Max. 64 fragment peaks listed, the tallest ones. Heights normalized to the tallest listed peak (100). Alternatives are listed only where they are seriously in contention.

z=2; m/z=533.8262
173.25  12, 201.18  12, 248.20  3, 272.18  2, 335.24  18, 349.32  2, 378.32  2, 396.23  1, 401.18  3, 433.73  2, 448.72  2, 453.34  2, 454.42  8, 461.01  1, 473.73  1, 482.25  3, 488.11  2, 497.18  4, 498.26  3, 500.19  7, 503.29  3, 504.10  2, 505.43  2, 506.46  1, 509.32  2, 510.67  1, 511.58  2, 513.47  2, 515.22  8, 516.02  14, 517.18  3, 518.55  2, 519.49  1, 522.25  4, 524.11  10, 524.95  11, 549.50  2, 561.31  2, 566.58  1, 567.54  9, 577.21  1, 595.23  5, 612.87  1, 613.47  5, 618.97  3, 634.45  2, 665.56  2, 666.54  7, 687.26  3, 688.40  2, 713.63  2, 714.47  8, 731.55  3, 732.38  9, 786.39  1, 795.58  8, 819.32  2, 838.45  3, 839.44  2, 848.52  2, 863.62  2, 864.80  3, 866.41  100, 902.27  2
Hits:
1. TVAEVILSTK(+6.02)	almost certain, 99%
Modified residues: a heavy SILAC label on K10
Calculated mass: 1065.6377 Da
Intensity explained: 49%
Source protein: Ribosomal RNA-processing protein 12 (RRP12, Q12754)
Location: 826-835
Neutral mass: 1065.638 Da
Peak identities: y4 at 454.42; y5 at 567.54; y6 at 666.54; y8 at 866.41; b2 at 201.18; b3 at 272.18; b4 at 401.18; b6 at 613.47; b5-H2O at 482.25; a2 at 173.25; prec-H2O(2+) at 524.95

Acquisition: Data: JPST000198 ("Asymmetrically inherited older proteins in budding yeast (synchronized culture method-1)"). Species: Saccharomyces cerevisiae. The sample: material: mother cells; treatment: alpha-factor synchronization; time: one cell cycle after G1 release; fraction: fraction 10. Proteins were proteolysed with trypsin. Recorded on LTQ Orbitrap. Fragment masses are of low resolution, good to about 0.5 m/z.